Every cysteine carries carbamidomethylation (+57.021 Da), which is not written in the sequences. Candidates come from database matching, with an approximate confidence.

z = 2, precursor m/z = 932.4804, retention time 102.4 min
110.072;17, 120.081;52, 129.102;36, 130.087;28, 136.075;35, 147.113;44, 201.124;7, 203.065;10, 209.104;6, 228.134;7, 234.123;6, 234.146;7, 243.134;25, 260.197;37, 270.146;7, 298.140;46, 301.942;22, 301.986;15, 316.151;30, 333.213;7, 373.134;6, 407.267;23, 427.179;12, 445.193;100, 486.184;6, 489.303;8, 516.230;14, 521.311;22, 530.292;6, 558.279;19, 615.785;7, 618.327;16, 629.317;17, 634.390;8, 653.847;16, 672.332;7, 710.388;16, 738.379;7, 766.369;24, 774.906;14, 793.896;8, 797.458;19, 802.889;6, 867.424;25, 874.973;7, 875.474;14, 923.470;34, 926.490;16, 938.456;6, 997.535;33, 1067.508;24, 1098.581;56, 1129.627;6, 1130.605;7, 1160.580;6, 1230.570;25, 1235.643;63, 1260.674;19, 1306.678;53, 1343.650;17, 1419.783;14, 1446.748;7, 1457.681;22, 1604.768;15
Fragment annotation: y1 +K (147.113) | y2 +L (260.197) | y3 +F (407.267) | y4 +N (521.311) | y5 +L (634.390) | y6 +Y (797.458) | y7 +E (926.490) | y8 +A (997.535) | y9 +T (1098.581) | y10 +H (1235.643) | y10^2 (618.327) | y11 +A (1306.678) | y11^2 (653.847) | y12 +I (1419.783) | y12^2 (710.388) | y13^2 +E (774.906) | y15^2 +SL (874.973) | b2 +DS (203.065) | b3 +L (316.151) | b4 +E (445.193) | b5 +I (558.279) | b6 +A (629.317) | b7 +H (766.369) | b8 +T (867.424) | b9 +A (938.456) | b10 +E (1067.508) | b11 +Y (1230.570) | b11^2 (615.785) | b12 +L (1343.650) | b12^2 (672.332) | b13 +N (1457.681) | b14 +F (1604.768) | b14^2 (802.889) | y1-18 (129.102) | y1-17 (130.087) | b3-18 (298.140) | b4-18 (427.179) | a7 (738.379) | parent-18^2 (923.470) | internal SL (201.124) | internal AH (209.104) | internal LN (228.134) | internal LE (243.134) | H immonium (110.072) | F immonium (120.081) | Y immonium (136.075)
Best match: DSLEIAHTAEYLNFLK
P(correct): 99%
Formula: C85H130N20O27
Calculated mass: 1862.9414 Da
Precursor mass error: +2.6 ppm
Intensity explained: 87%
Bonds covered: 15 of 15
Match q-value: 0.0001

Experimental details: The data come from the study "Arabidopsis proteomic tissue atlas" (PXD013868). Taxon: Arabidopsis thaliana. Experimental condition: strain: Columbia-0; genotype: wild type. The enzyme used for digestion was trypsin. Measured on Q Exactive HF (HCD).